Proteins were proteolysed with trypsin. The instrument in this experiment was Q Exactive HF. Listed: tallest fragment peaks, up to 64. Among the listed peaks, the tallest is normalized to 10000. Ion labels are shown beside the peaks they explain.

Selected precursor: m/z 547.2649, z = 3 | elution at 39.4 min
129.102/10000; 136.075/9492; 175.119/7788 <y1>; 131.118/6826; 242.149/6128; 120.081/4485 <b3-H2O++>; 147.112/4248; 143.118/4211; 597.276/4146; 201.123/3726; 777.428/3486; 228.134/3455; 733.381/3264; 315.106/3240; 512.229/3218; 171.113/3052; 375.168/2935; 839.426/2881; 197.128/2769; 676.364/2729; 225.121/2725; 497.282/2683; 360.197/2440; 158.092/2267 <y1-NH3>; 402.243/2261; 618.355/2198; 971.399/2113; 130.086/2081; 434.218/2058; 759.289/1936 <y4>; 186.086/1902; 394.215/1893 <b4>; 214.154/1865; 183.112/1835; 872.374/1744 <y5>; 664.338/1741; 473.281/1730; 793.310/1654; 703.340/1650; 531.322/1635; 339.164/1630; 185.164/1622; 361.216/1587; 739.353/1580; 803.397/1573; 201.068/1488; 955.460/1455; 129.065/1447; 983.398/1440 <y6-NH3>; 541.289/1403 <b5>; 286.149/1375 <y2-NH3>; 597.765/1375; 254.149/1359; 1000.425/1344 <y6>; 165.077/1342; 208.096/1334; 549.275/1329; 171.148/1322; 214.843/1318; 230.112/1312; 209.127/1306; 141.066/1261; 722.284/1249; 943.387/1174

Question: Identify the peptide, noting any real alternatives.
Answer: KGAHFVQLC[Nethylmaleimide]C[Nethylmaleimide]QR
Conf.: 99%

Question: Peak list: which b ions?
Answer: b4 and b5.

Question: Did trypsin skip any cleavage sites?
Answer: The peptide has 1, after K1.